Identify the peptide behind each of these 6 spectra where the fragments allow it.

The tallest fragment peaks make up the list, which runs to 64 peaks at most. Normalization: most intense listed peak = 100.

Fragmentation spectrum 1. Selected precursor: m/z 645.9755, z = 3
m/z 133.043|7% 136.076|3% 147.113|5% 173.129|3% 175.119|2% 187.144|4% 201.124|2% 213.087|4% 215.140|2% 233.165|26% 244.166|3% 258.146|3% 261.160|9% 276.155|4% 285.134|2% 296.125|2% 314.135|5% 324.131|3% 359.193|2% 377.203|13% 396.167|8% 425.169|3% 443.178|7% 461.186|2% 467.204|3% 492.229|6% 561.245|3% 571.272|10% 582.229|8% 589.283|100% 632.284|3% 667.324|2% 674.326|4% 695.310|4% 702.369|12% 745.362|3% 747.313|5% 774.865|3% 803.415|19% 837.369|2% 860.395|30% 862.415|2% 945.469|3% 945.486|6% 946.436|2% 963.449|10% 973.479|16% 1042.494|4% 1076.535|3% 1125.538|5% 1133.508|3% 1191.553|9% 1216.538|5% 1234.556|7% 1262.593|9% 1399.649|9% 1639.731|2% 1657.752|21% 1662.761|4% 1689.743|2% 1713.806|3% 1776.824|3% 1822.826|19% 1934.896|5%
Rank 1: LFT(+27.99)FHADIC(+57.02)TLPDTEK
Certainty: 0.75
Also possible: (+27.99)-LFTFHADIC(+57.02)TLPDTEK (confidence 0.10)
The site of the modification is ambiguous.
Measured neutral mass: 1934.905 Da
Ion assignments, taking the likeliest candidate: 133.04 -> immonium C(cam) | 147.11 -> y1 | 187.14 -> TL-CO internal | 213.09 -> PD internal | 215.14 -> TL internal | 233.17 -> a2 | 258.15 -> y2-H2O | 261.16 -> b2 | 276.16 -> y2 | 285.13 -> FH internal | 296.13 -> PDT-H2O internal | 314.14 -> PDT internal | 324.13 -> HAD internal | 359.19 -> y3-H2O | 377.20 -> y3 | 443.18 -> PDTE internal | 492.23 -> y4 | 561.25 -> FT(+27.99)FH internal | 571.27 -> y5-H2O | 589.28 -> y5 | 674.33 -> b5 | 702.37 -> y6 | 745.36 -> b6 | 803.42 -> y7 | 860.40 -> b7 | 945.49 -> a8 | 963.45 -> y8 | 973.48 -> b8 | 1076.54 -> y9 | 1133.51 -> b9 | 1191.55 -> y10 | 1216.54 -> b10-H2O | 1234.56 -> b10 | 1262.59 -> y11 | 1399.65 -> y12 | 1657.75 -> y14-H2O | 1822.83 -> y15

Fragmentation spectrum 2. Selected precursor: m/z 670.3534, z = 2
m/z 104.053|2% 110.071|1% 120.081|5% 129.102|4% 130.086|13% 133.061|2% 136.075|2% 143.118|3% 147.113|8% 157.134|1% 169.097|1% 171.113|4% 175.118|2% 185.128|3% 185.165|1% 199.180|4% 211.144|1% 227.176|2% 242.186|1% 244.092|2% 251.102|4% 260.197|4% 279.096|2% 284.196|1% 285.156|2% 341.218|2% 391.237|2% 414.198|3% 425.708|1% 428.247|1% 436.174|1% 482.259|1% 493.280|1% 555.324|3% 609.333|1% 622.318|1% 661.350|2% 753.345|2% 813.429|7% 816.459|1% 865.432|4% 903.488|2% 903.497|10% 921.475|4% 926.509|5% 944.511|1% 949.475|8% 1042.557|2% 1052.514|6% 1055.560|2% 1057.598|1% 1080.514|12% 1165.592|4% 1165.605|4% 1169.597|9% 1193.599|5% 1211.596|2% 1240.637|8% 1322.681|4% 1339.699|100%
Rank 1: not identified
Measured neutral mass: 1338.692 Da

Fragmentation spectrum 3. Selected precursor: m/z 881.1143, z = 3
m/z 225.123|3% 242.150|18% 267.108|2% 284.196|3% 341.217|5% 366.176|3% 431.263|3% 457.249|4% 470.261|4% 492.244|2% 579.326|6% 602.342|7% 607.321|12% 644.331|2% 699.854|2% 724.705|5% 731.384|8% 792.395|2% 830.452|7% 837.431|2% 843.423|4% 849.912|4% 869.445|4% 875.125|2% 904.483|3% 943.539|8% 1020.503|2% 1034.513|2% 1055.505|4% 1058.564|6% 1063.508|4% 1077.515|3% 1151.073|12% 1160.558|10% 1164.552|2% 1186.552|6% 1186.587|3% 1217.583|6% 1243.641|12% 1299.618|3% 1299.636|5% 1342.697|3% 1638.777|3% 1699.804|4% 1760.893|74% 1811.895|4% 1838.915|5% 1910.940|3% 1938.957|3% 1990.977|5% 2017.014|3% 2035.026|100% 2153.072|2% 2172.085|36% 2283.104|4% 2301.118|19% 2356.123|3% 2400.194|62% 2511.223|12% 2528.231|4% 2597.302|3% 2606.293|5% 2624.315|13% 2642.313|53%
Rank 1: LQVEHPVTEMIVGQDLVEWQIR with a sodium ion in place of a proton (+21.982 Da) (unlocalised)
Certainty: 0.90
Measured neutral mass: 2640.321 Da
Ion assignments: 225.12 -> b2-NH3 | 242.15 -> b2 | 267.11 -> EH internal | 341.22 -> b3 | 366.18 -> VEH internal | 470.26 -> b4 | 579.33 -> a5 | 602.34 -> y4 | 607.32 -> b5 | 699.85 -> b12^2 | 731.38 -> y5 | 792.40 -> b14^2 | 830.45 -> y6 | 843.42 -> y21^3 | 849.91 -> b15^2 | 869.45 -> y14^2 | 875.13 -> precursor-H2O^3 | 904.48 -> b8 | 943.54 -> y7 | 1020.50 -> b18^2 | 1055.51 -> b9 | 1058.56 -> y8 | 1151.07 -> y19^2 | 1186.55 -> b10 | 1243.64 -> y10 | 1299.64 -> b11 | 1342.70 -> y11 | 1811.90 -> b16 | 1838.92 -> y15 | 1910.94 -> b17 | 2017.01 -> y17-H2O | 2035.03 -> y17 | 2172.09 -> y18 | 2283.10 -> y19-H2O | 2301.12 -> y19 | 2400.19 -> y20 | 2511.22 -> y21-NH3 | 2528.23 -> y21

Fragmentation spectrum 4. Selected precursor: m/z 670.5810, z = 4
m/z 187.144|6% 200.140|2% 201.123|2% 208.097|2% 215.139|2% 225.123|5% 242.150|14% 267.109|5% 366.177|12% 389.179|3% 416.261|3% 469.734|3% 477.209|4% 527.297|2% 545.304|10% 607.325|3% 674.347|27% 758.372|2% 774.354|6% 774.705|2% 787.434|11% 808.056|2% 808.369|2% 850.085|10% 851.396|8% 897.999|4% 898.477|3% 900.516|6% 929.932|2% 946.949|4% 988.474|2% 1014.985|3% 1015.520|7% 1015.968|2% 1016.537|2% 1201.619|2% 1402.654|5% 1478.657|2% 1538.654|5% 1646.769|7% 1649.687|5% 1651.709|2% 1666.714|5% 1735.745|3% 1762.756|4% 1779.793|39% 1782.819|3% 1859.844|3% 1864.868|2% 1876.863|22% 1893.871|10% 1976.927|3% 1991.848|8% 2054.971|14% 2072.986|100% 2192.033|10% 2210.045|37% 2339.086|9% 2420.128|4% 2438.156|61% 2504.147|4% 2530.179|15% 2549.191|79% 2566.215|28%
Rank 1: no reliable match
Measured neutral mass: 2678.295 Da

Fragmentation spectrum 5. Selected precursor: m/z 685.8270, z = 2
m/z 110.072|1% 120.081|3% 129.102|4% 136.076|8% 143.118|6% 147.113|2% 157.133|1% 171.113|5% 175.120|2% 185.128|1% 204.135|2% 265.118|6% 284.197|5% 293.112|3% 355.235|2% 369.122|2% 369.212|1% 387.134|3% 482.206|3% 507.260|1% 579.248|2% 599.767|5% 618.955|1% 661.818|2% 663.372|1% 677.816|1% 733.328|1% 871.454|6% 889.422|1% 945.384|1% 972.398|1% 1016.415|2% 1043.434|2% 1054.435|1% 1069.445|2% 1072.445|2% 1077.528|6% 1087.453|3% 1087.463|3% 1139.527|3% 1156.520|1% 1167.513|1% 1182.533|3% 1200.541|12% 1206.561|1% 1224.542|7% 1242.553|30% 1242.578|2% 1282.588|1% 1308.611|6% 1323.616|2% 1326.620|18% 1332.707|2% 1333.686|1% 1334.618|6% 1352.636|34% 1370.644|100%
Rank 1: GILAADESTGTIGK + a calcium ion in place of two protons (+37.947 Da) (site open)
Certainty: 0.90
Measured neutral mass: 1369.639 Da
Ion assignments: 129.10 -> y1-H2O | 143.12 -> a2 | 147.11 -> y1 | 171.11 -> b2 | 204.14 -> y2 | 284.20 -> b3 | 355.24 -> b4 | 663.37 -> y7 | 945.38 -> y9 | 1016.42 -> y10 | 1054.44 -> b11 | 1069.45 -> y11-H2O | 1087.45 -> y11 | 1139.53 -> a12 | 1167.51 -> b12 | 1182.53 -> y12-H2O | 1200.54 -> y12 | 1224.54 -> b13 | 1370.64 -> precursor

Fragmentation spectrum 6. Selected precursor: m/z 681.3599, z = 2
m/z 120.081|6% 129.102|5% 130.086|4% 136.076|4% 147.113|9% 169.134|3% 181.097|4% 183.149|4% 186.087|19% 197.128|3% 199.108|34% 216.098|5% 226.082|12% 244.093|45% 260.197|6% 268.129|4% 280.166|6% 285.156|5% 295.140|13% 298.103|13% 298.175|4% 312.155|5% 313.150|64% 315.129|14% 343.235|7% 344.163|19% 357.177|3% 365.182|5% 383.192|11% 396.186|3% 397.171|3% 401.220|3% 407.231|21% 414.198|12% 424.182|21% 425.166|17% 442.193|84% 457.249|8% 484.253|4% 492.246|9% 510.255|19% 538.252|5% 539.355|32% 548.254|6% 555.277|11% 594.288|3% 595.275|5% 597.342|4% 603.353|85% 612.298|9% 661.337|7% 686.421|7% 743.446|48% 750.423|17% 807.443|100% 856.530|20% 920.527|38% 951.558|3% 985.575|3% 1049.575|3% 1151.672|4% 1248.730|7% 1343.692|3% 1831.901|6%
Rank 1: (+27.99)-VANEIGFPVM(+15.99)IK
Certainty: 0.75
Measured neutral mass: 1360.705 Da
Ion assignments: 120.08 -> immonium F | 129.10 -> y1-H2O | 130.09 -> y1-NH3 | 147.11 -> y1 | 169.13 -> PV-CO internal | 181.10 -> b2-H2O | 186.09 -> AN internal | 197.13 -> PV internal | 199.11 -> b2 | 216.10 -> NE-CO internal | 226.08 -> NE-H2O internal | 244.09 -> NE internal | 260.20 -> y2 | 285.16 -> a3 | 295.14 -> b3-H2O | 313.15 -> b3 | 315.13 -> ANE internal | 343.24 -> y3-CH4SO | 344.16 -> PVM(+15.99) internal | 357.18 -> NEI internal | 401.22 -> GFPV internal | 407.23 -> y3 | 414.20 -> a4 | 424.18 -> b4-H2O | 425.17 -> b4-NH3 | 442.19 -> b4 | 457.25 -> PVM(+15.99)I internal | 538.25 -> b5-NH3 | 539.36 -> y5-CH4SO | 555.28 -> b5 | 594.29 -> b6-H2O | 595.28 -> b6-NH3 | 603.35 -> y5 | 612.30 -> b6 | 686.42 -> y6-CH4SO | 743.45 -> y7-CH4SO | 750.42 -> y6 | 807.44 -> y7 | 856.53 -> y8-CH4SO | 920.53 -> y8 | 985.58 -> y9-CH4SO | 1049.58 -> y9

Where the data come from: Sample from Arabidopsis thaliana. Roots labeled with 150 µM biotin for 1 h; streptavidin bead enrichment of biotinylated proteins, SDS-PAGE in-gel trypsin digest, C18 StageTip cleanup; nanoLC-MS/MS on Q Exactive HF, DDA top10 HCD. For digestion, trypsin was used. Tandem mass spectra were obtained on Q Exactive HF. The peak lists were processed by MaxQuant, which moves fragments of known charge to their 1+ m/z.